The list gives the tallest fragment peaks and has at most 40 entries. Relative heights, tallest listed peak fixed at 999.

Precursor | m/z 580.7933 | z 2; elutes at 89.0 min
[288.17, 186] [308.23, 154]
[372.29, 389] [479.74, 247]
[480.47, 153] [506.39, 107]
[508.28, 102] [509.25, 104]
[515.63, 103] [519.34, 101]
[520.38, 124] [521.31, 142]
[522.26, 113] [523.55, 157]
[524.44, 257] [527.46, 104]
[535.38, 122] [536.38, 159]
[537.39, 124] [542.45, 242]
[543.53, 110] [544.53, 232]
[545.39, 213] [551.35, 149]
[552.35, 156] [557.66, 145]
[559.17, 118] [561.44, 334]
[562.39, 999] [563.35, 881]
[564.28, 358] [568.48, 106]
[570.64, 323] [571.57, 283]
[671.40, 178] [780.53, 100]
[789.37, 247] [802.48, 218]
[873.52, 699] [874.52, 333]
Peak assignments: y3 +PQK 372.29; y5 +GL 542.45; y6 +E 671.40; y7 +M 802.48; y8 +A 873.52; b2 +IC[Propionamide] 288.17; b7 789.37; y5 M+1 543.53; y8 M+1 874.52
Rank 1: IC[Propionamide]AMEGLPQK
Probability: 90%
PTMs: propionamide on C2
Formula: C49H85N13O15S2
Monoisotopic mass: 1159.5730 Da
Mass error: -0.8 ppm
Intensity explained: 28%
Backbone bonds with an ion: 5 of 9
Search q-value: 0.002
From protein: Afamin (AFM, P43652)
Residues: 98-107
Protein's organism: Homo sapiens

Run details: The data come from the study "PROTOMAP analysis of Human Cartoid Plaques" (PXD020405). The sample derives from Homo sapiens. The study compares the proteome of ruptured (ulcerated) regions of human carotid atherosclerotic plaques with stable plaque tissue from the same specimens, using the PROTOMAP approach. Recorded for this sample: material: carotid atherosclerotic plaque tissue; clinical group: carotid atherosclerosis; method: SDS-PAGE in-gel tryptic digest, label-free LC-MS/MS; fraction: gel band 6. The proteins were cleaved with trypsin. The fragments were produced by CID. Expect fragment mass errors of up to 0.5 m/z.